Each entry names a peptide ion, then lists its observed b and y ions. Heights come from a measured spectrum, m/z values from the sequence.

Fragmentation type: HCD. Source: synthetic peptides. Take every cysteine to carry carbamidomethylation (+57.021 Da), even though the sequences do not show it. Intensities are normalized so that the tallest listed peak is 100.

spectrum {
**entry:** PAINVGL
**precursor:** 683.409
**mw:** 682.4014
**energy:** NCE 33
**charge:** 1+
   mass/charge     norm. int.     annotation
      396.2242            100             b4
      169.0972             67             b2
      495.2926             43             b5
      282.1812             41             b3
      288.1918              7             y3
      402.2347              5             y4
      552.3140              4             b6
      189.1234              2             y2
      515.3188              2             y5
}

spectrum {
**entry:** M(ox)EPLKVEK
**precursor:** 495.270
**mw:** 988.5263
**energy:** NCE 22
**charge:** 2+
   mass/charge     norm. int.     annotation
      713.4556            100             y6
      277.0853             53             b2
      843.4280             17             b7
      147.1128             14             y1
      357.2314              8           y6²⁺
      276.1554              4             y2
      375.2238              4             y3
      503.3188              4             y4
      842.4982              3             y7
      422.2177              2           b7²⁺
      616.4028              1             y5
}

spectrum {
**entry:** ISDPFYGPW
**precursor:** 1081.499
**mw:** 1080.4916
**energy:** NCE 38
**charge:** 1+
   mass/charge     norm. int.     annotation
      302.1499            100             y2
      359.1714             21             y3
      205.0972             13             y1
      316.1503             12             b3
      413.2031              5             b4
      560.2715              4             b5
      201.1234              2             b2
      522.2347              2             y4
      766.3559              2             y6
}

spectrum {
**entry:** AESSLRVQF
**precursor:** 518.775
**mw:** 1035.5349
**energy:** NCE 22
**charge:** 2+
   mass/charge     norm. int.     annotation
      836.4625            100             y7
      201.0870             84             b2
      436.2352             25           b8²⁺
      166.0863             22             y1
      749.4304             18             y6
      871.4632             17             b8
      549.3143             14             y4
      418.7349             13           y7²⁺
      288.1190             12             b3
      743.4046             12             b7
      662.3984             11             y5
      294.1448              9             y2
      644.3362              9             b6
      393.2133              5             y3
      483.2562              5           y8²⁺
      488.2351              3             b5
      375.1510              2             b4
      372.2060              1           b7²⁺
      965.5051              1             y8
}

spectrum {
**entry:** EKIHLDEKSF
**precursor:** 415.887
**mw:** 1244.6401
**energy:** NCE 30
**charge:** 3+
   mass/charge     norm. int.     annotation
      166.0863            100             y1
      438.2165             47           y7²⁺
      253.1183             43             y2
      625.2828             38             y5
      540.7878             36           b9²⁺
      494.7585             32           y8²⁺
      381.2133             20             y3
      510.2558             19             y4
      738.3668             17             y6
      508.2878             16             b4
      258.1448             12             b2
      497.2718             10           b8²⁺
      558.8060              8           y9²⁺
      369.6871              7           y6²⁺
      371.2289              7             b3
      736.3988              7             b6
      875.4258              5             y7
      865.4414              4             b7
      254.6475              2           b4²⁺
      368.7030              2           b6²⁺
      621.3719              2             b5
}

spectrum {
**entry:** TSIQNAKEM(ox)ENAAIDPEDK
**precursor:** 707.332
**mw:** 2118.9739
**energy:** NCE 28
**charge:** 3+
   mass/charge     norm. int.     annotation
      488.2351            100             y4
      787.3832             56             y7
      845.8831             49          y15²⁺
      716.3461             41             y6
      909.9124             37          y16²⁺
      603.2620             35             y5
      189.0870             27             b2
      858.4203             24             y8
      667.3063             22          b12²⁺
      788.8616             18          y14²⁺
      262.1397             15             y2
      966.4544             15          y17²⁺
      631.7877             11          b11²⁺
      753.3430             11          y13²⁺
      972.4633             11             y9
      430.2296             10             b4
      702.8248              7          b13²⁺
      302.1711              6             b3
      615.3097              6             b6
     1009.9704              6          y18²⁺
      147.1128              5             y1
      544.2725              4             b5
      574.7662              4          b10²⁺
      510.2449              3           b9²⁺
      872.4472              3             b8
     1019.4826              3             b9
     1101.5059              3            y10
     1148.5253              2            b10
      624.7743              1          y11²⁺
}

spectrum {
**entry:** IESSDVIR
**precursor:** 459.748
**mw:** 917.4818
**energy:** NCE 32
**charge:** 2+
   mass/charge     norm. int.     annotation
      676.3624            100             y6
      805.4050             54             y7
      387.2714             17             y3
      243.1339             16             b2
      589.3304             10             y5
      175.1190              9             y1
      288.2030              4             y2
      502.2984              4             y4
}

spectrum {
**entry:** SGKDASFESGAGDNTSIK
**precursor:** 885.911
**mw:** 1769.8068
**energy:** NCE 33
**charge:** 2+
   mass/charge     norm. int.     annotation
      388.1827            100             b4
      949.4585             87            y10
     1078.5011             74            y11
      147.1128             70             y1
      459.2198             70             b5
     1225.5696             65            y12
      734.3679             61             y7
     1312.6016             61            y13
      862.4265             57             y9
      546.2518             52             b6
      562.3195             52             y5
     1383.6387             48            y14
      805.4050             39             y8
      448.2766             35             y4
     1498.6656             35            y15
      260.1969             30             y2
      347.2289             30             y3
      813.8839             26          y16²⁺
}

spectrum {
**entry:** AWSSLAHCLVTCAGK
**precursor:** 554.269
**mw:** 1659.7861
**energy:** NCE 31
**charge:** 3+
   mass/charge     norm. int.     annotation
      702.3421            100          y13²⁺
      258.1237             23             b2
      523.2495             20           y9²⁺
      658.8261             16          y12²⁺
      908.4329             16             y8
      558.7681             13          y10²⁺
      536.2497             12             y5
     1045.4917             11             y9
      615.3101              8          y11²⁺
      204.1343              7             y2
      635.3181              7             y6
      748.4022              7             y7
      795.3818              7          y14²⁺
      147.1128              6             y1
      435.2020              5             y4
      275.1714              4             y3
     1116.5288              4            y10
}

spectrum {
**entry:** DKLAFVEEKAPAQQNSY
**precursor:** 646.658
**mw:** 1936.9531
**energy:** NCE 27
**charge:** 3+
   mass/charge     norm. int.     annotation
      182.0812            100             y1
      269.1132             69             y2
      835.4308             42          b15²⁺
      566.3058             37          b10²⁺
      674.3872             36             b6
      714.3801             36          b13²⁺
      575.3188             33             b5
      778.4094             30          b14²⁺
      650.3508             28          b12²⁺
      244.1292             26             b2
      878.9468             25          b16²⁺
      428.2504             22             b4
      357.2133             20             b3
      807.3632             18             y7
      932.4724             16             b8
      803.4298             14             b7
      383.1561             12             y3
      511.2147              9             y4
      878.4003              8             y8
     1131.6045              8            b10
      530.7873              6           b9²⁺
      614.8323              6          b11²⁺
      402.2185              5           b7²⁺
     1060.5674              5             b9
      337.6972              3           b6²⁺
      639.2733              3             y5
      710.3104              3             y6
}

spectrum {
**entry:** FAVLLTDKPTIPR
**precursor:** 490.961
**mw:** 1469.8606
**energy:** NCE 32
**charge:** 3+
   mass/charge     norm. int.     annotation
      583.3562            100             y5
      219.1128             71             b2
      577.3506             71          y10²⁺
      520.8086             68           y9²⁺
      626.8848             68          y11²⁺
      662.4034             35          y12²⁺
      464.2665             33           y8²⁺
      927.5258             29             y8
      711.4512             28             y6
      826.4781             19             y7
      318.1812             18             b3
      272.1717             15             y2
     1040.6099             14             y9
      356.2292             12           y6²⁺
      486.3035              8             y4
      292.1818              6           y5²⁺
      385.2558              4             y3
      413.7427              4           y7²⁺
      175.1190              3             y1
      431.2653              3             b4
     1153.6940              2            y10
}

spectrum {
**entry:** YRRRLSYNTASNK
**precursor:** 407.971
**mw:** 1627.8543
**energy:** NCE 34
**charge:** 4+
   mass/charge     norm. int.     annotation
      555.3018            100           b8²⁺
      404.2195             79           b9³⁺
      370.5370             78           b8³⁺
      348.1878             70             y3
      419.2249             47             y4
      147.1128             41             y1
      498.2803             26           b7²⁺
      261.1557             22             y2
      427.8985             19          b10³⁺
      641.3442             18          b10²⁺
      278.1682             16           b6³⁺
      476.2728             15             b3
      520.2725             15             y5
      456.9092             14          b11³⁺
      494.9235             13          b12³⁺
      605.8256             12           b9²⁺
      332.5226             10           b7³⁺
      416.7487              6           b6²⁺
      316.6906              5           b4²⁺
      211.4628              4           b4³⁺
      260.6399              3           y5²⁺
      131.0815              2           y2²⁺
      210.1161              2           y4²⁺
      320.1717              2             b2
      373.2326              2           b5²⁺
      634.3155              2             y6
      684.8602              2          b11²⁺
      174.5975              1           y3²⁺
      249.1575              1           b5³⁺
}

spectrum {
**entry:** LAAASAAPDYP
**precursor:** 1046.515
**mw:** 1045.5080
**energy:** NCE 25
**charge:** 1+
   mass/charge     norm. int.     annotation
      491.2137            100             y4
      556.3090             51             b7
      485.2718             44             b6
      931.4520             30            b10
      562.2507             26             y5
      279.1339             12             y2
      414.2347              9             b5
      327.2027              7             b4
      768.3887              6             b9
      256.1656              4             b3
      394.1609              2             y3
      653.3617              2             b8
      720.3199              1             y7
      791.3570              1             y8
}

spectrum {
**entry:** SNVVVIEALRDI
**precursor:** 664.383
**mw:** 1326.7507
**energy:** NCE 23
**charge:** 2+
   mass/charge     norm. int.     annotation
      301.1506            100             b3
      400.2191             81             b4
      928.5462             77             y8
      829.4778             72             y7
      202.0822             58             b2
      499.2875             53             b5
      716.3937             45             y6
     1027.6146             44             y9
      403.2299             34             y3
      587.3511             28             y5
      247.1288             25             y2
      541.3218             25          b10²⁺
      516.3140             21             y4
      612.3715             18             b6
     1081.6365             17            b10
      598.8353             15          b11²⁺
      812.4512             10             b8
      741.4141              9             b7
     1126.6830              8            y10
      925.5353              7             b9
     1196.6633              6            b11
      563.8452              4          y10²⁺
      132.1019              3             y1
      514.3110              3           y9²⁺
      415.2425              1           y7²⁺
      464.7767              1           y8²⁺
}